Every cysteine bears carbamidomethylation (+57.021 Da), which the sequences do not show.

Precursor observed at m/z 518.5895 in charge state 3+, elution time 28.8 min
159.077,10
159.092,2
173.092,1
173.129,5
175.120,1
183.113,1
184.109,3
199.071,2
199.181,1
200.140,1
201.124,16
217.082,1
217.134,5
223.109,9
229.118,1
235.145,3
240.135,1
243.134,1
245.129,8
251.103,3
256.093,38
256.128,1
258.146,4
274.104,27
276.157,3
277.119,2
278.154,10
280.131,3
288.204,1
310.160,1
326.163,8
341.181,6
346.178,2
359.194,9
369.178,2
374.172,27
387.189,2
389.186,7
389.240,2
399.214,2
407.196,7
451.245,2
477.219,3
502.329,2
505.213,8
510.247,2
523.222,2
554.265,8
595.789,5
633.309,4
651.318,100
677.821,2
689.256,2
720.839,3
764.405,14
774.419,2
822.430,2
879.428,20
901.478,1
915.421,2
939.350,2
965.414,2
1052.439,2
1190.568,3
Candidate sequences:
* ISYSSDHFDLLEK: 90%
Backbone bonds with an ion: 7 of 12
Order taken from the database: S4-D6, H7-D9, E12-K13
Assigned peaks:
159.077,10 n/a
159.092,2 n/a
173.092,1 n/a
173.129,5 a2
175.120,1 n/a
183.113,1 b2-H2O
184.109,3 n/a
199.071,2 n/a
199.181,1 n/a
200.140,1 n/a
201.124,16 b2
217.082,1 n/a
217.134,5 n/a
223.109,9 n/a
229.118,1 n/a
235.145,3 n/a
240.135,1 n/a
243.134,1 n/a
245.129,8 n/a
251.103,3 n/a
256.093,38 n/a
256.128,1 n/a
258.146,4 y2-H2O
274.104,27 n/a
276.157,3 y2
277.119,2 n/a
278.154,10 n/a
280.131,3 n/a
288.204,1 n/a
310.160,1 n/a
326.163,8 n/a
341.181,6 n/a
346.178,2 b3-H2O
359.194,9 n/a
369.178,2 n/a
374.172,27 n/a
387.189,2 n/a
389.186,7 n/a
389.240,2 y3
399.214,2 n/a
407.196,7 n/a
451.245,2 y7++
477.219,3 n/a
502.329,2 y4
505.213,8 n/a
510.247,2 n/a
523.222,2 n/a
554.265,8 n/a
595.789,5 y10++
633.309,4 n/a
651.318,100 n/a
677.821,2 n/a
689.256,2 n/a
720.839,3 y12++
764.405,14 n/a
774.419,2 n/a
822.430,2 n/a
879.428,20 n/a
901.478,1 y7
915.421,2 n/a
939.350,2 n/a
965.414,2 n/a
1052.439,2 b9
1190.568,3 y10
Probably mixed in: GTDIPFEMK (2+), giving 159.077 -> b2, 274.104 -> b3, 278.154 -> y2, 387.189 -> b4, 407.196 -> y3, 554.265 -> y4, 651.318 -> y5, 764.405 -> y6, 879.428 -> y7

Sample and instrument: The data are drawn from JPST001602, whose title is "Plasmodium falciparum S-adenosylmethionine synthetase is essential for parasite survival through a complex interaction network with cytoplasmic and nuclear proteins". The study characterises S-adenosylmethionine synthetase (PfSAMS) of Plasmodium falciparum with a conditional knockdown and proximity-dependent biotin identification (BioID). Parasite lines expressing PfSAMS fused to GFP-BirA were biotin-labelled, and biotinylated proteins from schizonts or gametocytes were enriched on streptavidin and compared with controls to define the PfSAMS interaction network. Sample conditions: organism: Plasmodium falciparum; strain: NF54; extract: streptavidin pull-down of biotinylated proteins; method: nanoLC-MS/MS Orbitrap Exploris 480 DDA positive mode. The protease used was trypsin. Tandem mass spectra were obtained by HCD.